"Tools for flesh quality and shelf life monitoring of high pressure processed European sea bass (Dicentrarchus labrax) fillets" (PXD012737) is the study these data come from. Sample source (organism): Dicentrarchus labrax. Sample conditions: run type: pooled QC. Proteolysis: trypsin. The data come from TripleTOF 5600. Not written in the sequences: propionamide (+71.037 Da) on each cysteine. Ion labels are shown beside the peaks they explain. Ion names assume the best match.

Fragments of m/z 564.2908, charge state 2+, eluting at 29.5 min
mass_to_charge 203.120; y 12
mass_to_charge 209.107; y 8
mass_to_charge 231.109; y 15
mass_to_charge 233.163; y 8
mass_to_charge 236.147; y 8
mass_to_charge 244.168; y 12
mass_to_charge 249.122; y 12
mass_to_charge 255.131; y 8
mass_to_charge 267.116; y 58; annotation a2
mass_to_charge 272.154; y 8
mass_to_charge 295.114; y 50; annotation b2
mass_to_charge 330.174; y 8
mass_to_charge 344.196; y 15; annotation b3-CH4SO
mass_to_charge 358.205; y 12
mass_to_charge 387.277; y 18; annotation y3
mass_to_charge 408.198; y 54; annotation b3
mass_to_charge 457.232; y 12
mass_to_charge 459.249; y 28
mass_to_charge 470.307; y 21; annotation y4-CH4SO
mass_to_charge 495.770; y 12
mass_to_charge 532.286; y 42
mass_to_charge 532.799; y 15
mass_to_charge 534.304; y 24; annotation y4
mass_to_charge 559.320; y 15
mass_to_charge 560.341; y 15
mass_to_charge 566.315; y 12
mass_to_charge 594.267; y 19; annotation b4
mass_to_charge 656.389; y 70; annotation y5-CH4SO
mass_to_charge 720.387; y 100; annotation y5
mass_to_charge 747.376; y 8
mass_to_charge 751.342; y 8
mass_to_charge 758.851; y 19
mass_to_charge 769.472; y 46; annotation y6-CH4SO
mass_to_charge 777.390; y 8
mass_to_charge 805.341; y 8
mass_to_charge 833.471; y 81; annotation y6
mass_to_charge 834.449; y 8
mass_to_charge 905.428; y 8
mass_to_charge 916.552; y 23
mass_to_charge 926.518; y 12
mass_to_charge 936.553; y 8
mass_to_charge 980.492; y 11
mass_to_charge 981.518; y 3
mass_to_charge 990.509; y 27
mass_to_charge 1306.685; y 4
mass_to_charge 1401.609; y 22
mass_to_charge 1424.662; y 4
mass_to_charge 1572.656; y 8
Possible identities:
* M(ox)FLWM(ox)VIR, 0.50
* M(ox)FLWM(ox)VLR, 0.50
I/L variants: identical fragment masses.